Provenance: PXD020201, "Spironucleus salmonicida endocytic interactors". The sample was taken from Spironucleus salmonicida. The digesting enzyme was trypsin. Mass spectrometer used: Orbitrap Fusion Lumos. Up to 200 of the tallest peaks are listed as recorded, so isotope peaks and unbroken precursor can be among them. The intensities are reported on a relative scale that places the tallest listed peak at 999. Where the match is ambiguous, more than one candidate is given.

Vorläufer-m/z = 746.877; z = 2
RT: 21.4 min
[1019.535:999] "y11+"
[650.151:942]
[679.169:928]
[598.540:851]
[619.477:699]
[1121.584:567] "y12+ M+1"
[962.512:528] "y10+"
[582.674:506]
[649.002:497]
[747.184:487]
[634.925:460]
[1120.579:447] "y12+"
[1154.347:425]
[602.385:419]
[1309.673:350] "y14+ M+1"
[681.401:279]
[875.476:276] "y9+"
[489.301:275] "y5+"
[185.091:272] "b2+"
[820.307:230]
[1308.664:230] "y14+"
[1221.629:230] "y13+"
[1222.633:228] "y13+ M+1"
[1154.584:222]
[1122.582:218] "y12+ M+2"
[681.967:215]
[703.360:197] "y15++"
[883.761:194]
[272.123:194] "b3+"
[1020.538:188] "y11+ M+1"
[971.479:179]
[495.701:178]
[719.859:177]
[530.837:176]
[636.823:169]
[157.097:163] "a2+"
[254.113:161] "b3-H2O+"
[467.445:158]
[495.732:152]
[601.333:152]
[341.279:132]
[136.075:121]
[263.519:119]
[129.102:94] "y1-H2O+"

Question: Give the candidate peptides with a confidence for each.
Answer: SPSTTGSGSLEGALTK
Reliability: 98%

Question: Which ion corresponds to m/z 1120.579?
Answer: The peak at m/z 1120.579 is assigned to y12+, which represents the last 12 residues (TGSGSLEGALTK), charge 1+.